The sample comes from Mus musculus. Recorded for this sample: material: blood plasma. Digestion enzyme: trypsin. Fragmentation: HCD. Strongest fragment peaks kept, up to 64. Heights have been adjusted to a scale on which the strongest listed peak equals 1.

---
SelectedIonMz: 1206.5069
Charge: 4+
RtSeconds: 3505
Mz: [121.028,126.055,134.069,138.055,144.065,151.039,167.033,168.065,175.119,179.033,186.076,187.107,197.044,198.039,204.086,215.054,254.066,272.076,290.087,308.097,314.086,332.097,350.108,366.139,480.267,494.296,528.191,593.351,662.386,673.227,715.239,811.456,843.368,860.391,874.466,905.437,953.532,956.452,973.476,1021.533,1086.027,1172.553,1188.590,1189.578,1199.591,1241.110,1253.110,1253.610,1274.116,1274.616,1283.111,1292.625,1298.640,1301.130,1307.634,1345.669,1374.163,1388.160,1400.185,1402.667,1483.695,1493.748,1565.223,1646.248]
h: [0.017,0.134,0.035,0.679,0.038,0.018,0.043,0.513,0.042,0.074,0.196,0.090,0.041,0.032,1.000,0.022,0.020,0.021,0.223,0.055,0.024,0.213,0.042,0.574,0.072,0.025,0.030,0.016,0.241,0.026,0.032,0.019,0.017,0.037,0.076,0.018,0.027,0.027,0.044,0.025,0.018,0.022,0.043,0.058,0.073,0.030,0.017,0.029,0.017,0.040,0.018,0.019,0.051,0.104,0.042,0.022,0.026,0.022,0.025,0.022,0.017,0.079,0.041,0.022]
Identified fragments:
* 175.119 = y1+ +R
* 480.267 = y4+ +PAH
* 593.351 = y5+ +L
* 811.456 = y7+ +FA
* 953.532 = y9+ +AA
* 1493.748 = y14+
* 1086.027 = y21++
* 905.437 = b9+
* 138.055 = HexNAc fragment oxonium
* 144.065 = HexNAc fragment oxonium
* 168.065 = HexNAc-2H2O oxonium
* 186.076 = HexNAc-H2O oxonium
* 204.086 = HexNAc oxonium
* 290.087 = NeuGc-H2O oxonium
* 308.097 = NeuGc oxonium
* 366.139 = HexHexNAc oxonium
* 528.191 = Hex2HexNAc oxonium
* 1199.591 = Y0++
* 1301.130 = Y1++
* 1374.163 = Y1+Fuc++
* 1402.667 = Y2++
* 1483.695 = Y3++
ID: N[Glycan:HexNAc5Hex4Fuc1NeuGc2]ISEGFSGIPDNVDAAFALPAHR selected as M+1
Estimated confidence: 0.90
Not ruled out: none found
Intensity explained: 67%
Bonds covered: 7 of 22
Organism: Mus musculus